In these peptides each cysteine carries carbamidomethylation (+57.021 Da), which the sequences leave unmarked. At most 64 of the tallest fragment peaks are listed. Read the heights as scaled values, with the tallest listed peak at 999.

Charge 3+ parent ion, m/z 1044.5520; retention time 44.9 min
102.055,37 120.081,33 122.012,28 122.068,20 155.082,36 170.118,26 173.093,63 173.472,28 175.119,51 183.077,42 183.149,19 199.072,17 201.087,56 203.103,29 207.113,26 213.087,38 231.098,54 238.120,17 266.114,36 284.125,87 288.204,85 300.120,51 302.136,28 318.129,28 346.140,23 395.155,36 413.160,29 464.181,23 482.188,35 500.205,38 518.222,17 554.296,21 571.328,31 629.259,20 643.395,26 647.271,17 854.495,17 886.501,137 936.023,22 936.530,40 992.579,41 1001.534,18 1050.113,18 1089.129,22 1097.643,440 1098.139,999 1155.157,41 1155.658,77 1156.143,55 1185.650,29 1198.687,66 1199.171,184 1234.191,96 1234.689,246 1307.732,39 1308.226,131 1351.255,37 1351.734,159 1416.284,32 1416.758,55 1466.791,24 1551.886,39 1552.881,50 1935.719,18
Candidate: EATESFASDPILYRPVAVALDTK(hib)GPEIR [fairly confident, 85%]; else another sequence or form [doubtful, 15%]
Chemical formula: C140H223N35O46; Mass error: +5.0 ppm; Explained intensity: 72%; Bonds covered: 18 of 27; Protein: Pyruvate kinase PKM (Pkm, P52480); Position in protein: 93-120; Species: Mus musculus; Stretches of unproven order: E1-A2, P10-I11, P15-V18, A19-L20, T22-K23, G24-E26
Matched peaks: 102.055 = a1 | 120.081 = immonium F | 173.093 = a2 | 175.119 = y1 | 183.077 = b2-H2O | 201.087 = b2 | 284.125 = b3-H2O | 288.204 = y2 | 300.120 = internal SDP | 302.136 = b3 | 413.160 = b4-H2O | 500.205 = b5-H2O | 518.222 = b5 | 554.296 = y5-NH3 | 571.328 = y5 | 643.395 = internal PILYR | 647.271 = b6-H2O | 854.495 = y15^2+ | 886.501 = y7 | 936.023 = y16^2+ | 936.530 = y16^2+ 13C | 992.579 = y17^2+ | 1001.534 = y8 | 1089.129 = y19-NH3^2+ | 1097.643 = y19^2+ | 1098.139 = y19^2+ 13C | 1155.157 = y20^2+ | 1155.658 = y20^2+ 13C | 1185.650 = y10 | 1198.687 = y21^2+ | 1234.191 = y22^2+ | 1234.689 = y22^2+ 13C | 1307.732 = y23^2+ | 1351.255 = y24^2+ | 1551.886 = y14 | 1552.881 = y14 13C

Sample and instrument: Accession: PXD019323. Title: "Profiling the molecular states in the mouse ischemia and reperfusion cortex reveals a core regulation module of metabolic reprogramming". The sample was obtained from Mus musculus. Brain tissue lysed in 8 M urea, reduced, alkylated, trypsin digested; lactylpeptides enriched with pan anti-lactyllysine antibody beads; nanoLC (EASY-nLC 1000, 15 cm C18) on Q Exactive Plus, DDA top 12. The peptides come from proteins digested with trypsin. The instrument in this experiment was Q Exactive Plus; ions were fragmented by HCD.